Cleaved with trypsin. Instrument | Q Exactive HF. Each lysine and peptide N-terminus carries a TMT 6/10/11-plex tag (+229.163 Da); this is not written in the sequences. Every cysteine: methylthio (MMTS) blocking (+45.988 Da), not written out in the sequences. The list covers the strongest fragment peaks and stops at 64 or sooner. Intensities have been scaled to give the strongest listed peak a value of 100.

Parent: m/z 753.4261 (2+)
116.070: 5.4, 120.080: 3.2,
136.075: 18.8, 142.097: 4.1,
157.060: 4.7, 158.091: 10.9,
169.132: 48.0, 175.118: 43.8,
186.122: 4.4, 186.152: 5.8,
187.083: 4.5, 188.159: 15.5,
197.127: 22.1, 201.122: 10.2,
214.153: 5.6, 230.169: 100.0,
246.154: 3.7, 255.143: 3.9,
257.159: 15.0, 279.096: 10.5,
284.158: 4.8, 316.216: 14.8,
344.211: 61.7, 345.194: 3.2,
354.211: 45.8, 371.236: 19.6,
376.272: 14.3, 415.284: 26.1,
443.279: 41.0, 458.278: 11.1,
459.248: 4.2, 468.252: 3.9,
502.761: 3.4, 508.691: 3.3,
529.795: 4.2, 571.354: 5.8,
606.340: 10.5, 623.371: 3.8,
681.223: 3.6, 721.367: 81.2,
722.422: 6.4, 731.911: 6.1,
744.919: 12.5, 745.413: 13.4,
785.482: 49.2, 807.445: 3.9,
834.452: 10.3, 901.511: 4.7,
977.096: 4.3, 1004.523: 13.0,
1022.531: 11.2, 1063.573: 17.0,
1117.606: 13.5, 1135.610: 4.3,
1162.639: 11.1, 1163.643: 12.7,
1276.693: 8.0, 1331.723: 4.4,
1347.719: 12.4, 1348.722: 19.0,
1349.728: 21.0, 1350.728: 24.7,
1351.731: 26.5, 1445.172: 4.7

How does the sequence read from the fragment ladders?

For precursor m/z 753.4261 and charge 2+: neutral mass 1504.838 Da.

Reading from the C-terminal end, the y series starts at water plus a proton (19.018):
y1 175.118: +156.100 = R
y3 371.236: +196.118 = a mass that would fit P + V
y5 571.354: +200.118 = a mass that would fit L/I + S, or T + V
y7 785.482: +214.128 = a mass that would fit L/I + T
y9 1063.573: +278.091 = a mass that would fit D + Y, or F + M, or M + M(+15.99)
y10 1162.639: +99.066 = V
Delta (MH+ - last y): 343.21 = N with the terminal +229.16

Starting from a proton (1.007), the b series reads from the N-terminus:
b1 344.211: +343.204 = N with the terminal +229.16
b2 443.279: +99.068 = V
b3 606.340: +163.061 = Y
b4 721.367: +115.027 = D
b5 834.452: +113.085 = L/I
b7 1022.531: +188.079 = a mass that would fit G + M, or S + T
b8 1135.610: +113.079 = L/I
b10 1331.723: +196.113 = a mass that would fit P + V
From: last b ion; to: whole peptide (MH+ - H2O); difference: 156.11 = R

From b 834.452, y 571.354 and the neutral mass: 101.05 = T
From b 1022.531, y 571.354 and the neutral mass: 87.03 = S

Result: NVYDLTSL[196.113]R, incomplete where a mass is shown. Each L may be isoleucine.

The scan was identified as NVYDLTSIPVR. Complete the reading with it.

196.113 Da is PV, whose residues add up to 196.121.
Peptide mass: 1504.845 Da (calculated).

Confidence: very high
Peak labels:
| m/z | ion |
|---|---|
| 136.075 | immonium Y |
| 158.091 | y1-NH3 |
| 169.132 | int PV-CO |
| 175.118 | y1 |
| 197.127 | int PV |
| 201.122 | int SI |
| 230.169 | intact tag |
| 257.159 | y2-NH3 |
| 279.096 | int YD |
| 316.216 | a1 |
| 344.211 | b1 |
| 354.211 | y3-NH3 |
| 371.236 | y3 |
| 415.284 | a2 |
| 443.279 | b2 |
| 571.354 | y5 |
| 606.340 | b3 |
| 721.367 | b4 |
| 744.919 | precursor-NH3(2+) |
| 785.482 | y7 |
| 834.452 | b5 |
| 1004.523 | b7-H2O |
| 1022.531 | b7 |
| 1063.573 | y9 |
| 1117.606 | b8-H2O |
| 1135.610 | b8 |
| 1162.639 | y10 |
| 1163.643 | y10 M+1 |
| 1331.723 | b10 |